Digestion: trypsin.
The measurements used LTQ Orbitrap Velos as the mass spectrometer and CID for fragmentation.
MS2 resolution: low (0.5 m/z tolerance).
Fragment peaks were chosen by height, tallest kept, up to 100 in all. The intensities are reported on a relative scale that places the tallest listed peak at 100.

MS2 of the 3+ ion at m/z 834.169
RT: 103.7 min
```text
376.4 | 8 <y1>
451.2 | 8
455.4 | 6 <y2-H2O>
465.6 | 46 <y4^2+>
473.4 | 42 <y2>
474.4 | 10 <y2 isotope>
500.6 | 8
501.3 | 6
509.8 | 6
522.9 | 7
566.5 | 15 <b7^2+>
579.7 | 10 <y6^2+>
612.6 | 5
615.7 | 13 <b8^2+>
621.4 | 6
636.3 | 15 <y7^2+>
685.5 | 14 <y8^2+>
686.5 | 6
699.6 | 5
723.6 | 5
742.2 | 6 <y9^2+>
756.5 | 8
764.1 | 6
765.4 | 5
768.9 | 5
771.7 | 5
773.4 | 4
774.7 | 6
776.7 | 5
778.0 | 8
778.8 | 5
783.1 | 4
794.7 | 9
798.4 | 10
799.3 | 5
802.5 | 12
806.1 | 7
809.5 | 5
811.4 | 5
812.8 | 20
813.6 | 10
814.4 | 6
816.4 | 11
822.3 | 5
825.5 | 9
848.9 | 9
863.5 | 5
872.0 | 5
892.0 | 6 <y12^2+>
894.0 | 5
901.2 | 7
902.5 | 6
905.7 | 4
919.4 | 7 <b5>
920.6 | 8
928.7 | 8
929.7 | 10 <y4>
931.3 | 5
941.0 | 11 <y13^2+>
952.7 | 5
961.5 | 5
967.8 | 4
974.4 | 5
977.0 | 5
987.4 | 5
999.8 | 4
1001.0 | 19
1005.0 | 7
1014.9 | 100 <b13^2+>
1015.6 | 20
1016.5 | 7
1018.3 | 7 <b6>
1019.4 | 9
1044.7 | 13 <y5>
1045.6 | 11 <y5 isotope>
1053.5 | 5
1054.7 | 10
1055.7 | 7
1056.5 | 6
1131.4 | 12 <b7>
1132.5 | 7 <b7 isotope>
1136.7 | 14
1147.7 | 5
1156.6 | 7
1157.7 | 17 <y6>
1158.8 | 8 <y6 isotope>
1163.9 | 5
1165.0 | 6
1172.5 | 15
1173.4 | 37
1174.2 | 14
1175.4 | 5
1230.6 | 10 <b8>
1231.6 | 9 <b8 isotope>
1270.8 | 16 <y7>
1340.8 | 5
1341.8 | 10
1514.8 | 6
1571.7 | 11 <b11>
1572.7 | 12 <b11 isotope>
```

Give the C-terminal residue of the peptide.
Residue: lysine (K).

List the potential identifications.
[+229.1629]-YC[+125.0477]PNSVLVIIDVK[+229.1629]PK[+229.1629] (very strong)

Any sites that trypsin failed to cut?
No missed sites.

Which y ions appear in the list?
y1, y2, y4, y5, y6, y7, y8, y9, y12 and y13.

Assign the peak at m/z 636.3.
The peak at m/z 636.3 is assigned to y7^2+, which represents the last 7 residues (IIDVKPK), charge 2+.

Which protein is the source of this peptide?
26S proteasome non-ATPase regulatory subunit 7 (Psmd7, P26516), residues 115 to 129.